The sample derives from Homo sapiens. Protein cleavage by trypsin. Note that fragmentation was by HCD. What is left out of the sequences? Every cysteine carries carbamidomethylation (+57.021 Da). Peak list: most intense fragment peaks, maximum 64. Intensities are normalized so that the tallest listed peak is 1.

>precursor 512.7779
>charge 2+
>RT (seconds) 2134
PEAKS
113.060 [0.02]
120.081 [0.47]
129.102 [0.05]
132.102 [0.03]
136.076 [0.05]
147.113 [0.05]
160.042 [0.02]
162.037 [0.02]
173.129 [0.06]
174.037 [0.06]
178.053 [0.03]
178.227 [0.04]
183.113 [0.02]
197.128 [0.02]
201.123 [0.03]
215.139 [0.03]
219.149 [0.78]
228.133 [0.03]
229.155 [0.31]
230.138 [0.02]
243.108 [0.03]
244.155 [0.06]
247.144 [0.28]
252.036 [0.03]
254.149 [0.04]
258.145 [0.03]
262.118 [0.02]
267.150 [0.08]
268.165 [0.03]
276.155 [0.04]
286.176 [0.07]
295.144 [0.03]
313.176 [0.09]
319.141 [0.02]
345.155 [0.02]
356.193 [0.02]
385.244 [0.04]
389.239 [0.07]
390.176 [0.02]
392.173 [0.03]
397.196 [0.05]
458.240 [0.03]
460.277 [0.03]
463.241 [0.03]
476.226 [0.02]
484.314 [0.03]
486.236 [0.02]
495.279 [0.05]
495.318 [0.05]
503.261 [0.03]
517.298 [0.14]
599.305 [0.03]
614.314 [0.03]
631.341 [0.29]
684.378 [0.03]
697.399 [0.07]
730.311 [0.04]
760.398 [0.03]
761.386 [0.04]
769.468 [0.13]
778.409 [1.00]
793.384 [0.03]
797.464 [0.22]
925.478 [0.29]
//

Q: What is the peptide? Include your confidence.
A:
  VFFNGALEK - 99%

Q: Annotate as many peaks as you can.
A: {"120.081": "immonium F", "129.102": "y_1-H2O", "147.113": "y_1", "219.149": "a_2", "243.108": "int. NGA", "247.144": "b_2", "258.145": "y_2-H2O", "262.118": "int. FN", "267.150": "int. FF-CO", "276.155": "y_2", "295.144": "int. FF", "319.141": "int. FNG", "356.193": "int. NGAL", "389.239": "y_3", "390.176": "int. FNGA", "460.277": "y_4", "463.241": "y_8²⁺", "517.298": "y_5", "614.314": "y_6-NH3", "631.341": "y_6", "760.398": "y_7-H2O", "761.386": "y_7-NH3", "778.409": "y_7", "925.478": "y_8"}

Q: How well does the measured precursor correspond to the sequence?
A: The deviation from the calculated m/z of 512.7767 is +2.3 ppm.